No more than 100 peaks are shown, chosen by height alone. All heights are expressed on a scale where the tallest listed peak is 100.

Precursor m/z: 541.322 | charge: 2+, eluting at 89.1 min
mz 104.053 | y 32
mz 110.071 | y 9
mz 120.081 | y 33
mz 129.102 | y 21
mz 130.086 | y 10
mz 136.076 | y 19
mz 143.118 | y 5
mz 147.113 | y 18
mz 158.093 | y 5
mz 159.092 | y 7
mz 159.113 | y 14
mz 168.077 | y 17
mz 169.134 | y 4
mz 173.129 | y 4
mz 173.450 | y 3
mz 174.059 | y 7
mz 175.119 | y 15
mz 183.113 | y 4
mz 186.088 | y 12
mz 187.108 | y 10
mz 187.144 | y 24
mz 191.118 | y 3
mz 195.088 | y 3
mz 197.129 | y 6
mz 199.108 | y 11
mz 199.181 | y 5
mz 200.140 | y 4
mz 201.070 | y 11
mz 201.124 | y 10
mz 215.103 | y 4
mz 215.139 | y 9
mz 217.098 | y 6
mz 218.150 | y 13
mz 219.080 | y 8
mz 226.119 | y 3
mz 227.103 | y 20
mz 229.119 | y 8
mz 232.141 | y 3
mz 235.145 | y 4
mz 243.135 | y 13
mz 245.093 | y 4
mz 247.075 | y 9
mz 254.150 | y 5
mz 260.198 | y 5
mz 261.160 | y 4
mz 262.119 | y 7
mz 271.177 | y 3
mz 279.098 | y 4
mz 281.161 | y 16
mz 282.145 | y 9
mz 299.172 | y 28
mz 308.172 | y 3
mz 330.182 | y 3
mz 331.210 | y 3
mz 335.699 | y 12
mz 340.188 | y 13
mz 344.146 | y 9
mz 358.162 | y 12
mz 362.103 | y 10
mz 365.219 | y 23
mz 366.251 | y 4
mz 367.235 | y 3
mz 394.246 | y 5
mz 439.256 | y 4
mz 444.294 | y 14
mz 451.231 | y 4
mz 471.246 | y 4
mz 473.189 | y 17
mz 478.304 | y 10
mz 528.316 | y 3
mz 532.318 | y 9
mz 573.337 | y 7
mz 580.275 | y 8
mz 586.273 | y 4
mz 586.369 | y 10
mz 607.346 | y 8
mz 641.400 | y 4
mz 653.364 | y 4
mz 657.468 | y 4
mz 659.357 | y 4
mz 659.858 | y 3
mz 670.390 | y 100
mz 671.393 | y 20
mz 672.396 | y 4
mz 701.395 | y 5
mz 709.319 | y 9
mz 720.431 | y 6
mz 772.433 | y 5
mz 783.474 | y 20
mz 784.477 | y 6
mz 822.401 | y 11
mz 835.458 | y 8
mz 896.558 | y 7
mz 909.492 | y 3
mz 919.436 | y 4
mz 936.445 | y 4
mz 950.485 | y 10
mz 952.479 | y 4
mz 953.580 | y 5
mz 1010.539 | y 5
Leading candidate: QGIIPELVGR
How sure: very strong, 99%
Also possible: -
Chemical formula: C48H84N14O14
Bonds covered: 9 of 9
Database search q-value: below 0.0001
Protein match: ATP-dependent Clp protease ATP-binding subunit ClpX (clpX, Q8RHJ9)
Location: 307-316
Species: Fusobacterium nucleatum
Precursor neutral mass: 1080.629 Da
Peaks accounted for: a2 = 158.093; b2-H2O = 168.077; y1 = 175.119; b2 = 186.088; y2 = 232.141; a3 = 271.177; b3-H2O = 281.161; b3-NH3 = 282.145; b3 = 299.172; y3 = 331.210; y6^2 = 335.699; int(IPE) = 340.188; b4-H2O = 394.246; int(PELV) = 439.256; y4 = 444.294; precursor-H2O^2 = 532.318; y5 = 573.337; y6-NH3 = 653.364; y6 = 670.390; y6 M+1 = 671.393; y6 M+2 = 672.396; y7 = 783.474; y7 M+1 = 784.477; y8 = 896.558; y9 = 953.580
Probable co-eluting peptide: MDDLEIFAK [z=2] - y1 = 147.113; y2 = 218.150; b2 = 247.075; b3 = 362.103; y3 = 365.219; y4 = 478.304; y5 = 607.346; y6 = 720.431; y7 = 835.458; y8 = 950.485

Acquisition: The biological material was derived from Fusobacterium nucleatum subsp. nucleatum ATCC 23726. Sample conditions: strain: ATCC 23726; material: cells; genome: NZ_CP028109.1. Digestion enzyme: trypsin. Measured on Orbitrap Fusion (HCD).